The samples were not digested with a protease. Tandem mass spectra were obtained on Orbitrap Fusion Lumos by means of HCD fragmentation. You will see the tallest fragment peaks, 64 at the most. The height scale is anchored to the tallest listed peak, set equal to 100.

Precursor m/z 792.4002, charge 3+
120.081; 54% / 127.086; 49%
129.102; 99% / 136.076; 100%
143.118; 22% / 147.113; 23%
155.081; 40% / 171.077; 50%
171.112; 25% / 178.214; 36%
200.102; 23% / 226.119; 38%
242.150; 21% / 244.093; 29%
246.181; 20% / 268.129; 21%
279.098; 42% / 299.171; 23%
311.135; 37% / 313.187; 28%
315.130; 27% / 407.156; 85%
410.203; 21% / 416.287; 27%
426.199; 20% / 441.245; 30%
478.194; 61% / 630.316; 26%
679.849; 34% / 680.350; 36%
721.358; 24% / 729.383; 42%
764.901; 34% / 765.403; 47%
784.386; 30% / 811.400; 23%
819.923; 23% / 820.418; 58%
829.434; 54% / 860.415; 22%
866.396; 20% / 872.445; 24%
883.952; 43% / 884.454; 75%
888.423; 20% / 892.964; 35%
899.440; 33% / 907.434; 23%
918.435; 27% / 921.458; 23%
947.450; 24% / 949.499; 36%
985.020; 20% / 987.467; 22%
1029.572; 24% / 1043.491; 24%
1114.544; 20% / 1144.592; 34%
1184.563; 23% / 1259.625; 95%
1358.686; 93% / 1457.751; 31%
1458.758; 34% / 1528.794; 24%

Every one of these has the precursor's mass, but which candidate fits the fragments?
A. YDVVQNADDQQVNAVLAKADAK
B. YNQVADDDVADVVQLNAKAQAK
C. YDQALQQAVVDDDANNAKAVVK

YDQALQQAVVDDDANNAKAVVK, candidate C. The b and y ions that match come to 2 for A, 1 for B and 20 for C.

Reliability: secure, 99%
Annotation:
147.113  y1
246.181  y2
416.287  y4
1029.572  y10
1144.592  y11
1259.625  y12
630.316  y12++
1358.686  y13
679.849  y13++
1457.751  y14
729.383  y14++
1528.794  y15
764.901  y15++
892.964  y17++
949.499  y18++
985.020  y19++
279.098  b2
407.156  b3
478.194  b4
918.435  b8
129.102  y1-H2O
819.923  y16-H2O++
820.418  y16-NH3++
883.952  y17-H2O++
884.454  y17-NH3++
143.118  internal AV-CO
171.112  internal AV
200.102  internal QA
242.150  internal LQ
244.093  internal DQ
299.171  internal QAV
313.187  internal QAL
315.130  internal DQA
441.245  internal QALQ
136.076  imm Y
680.350  y13++ isotope
765.403  y15++ isotope
1458.758  y14 isotope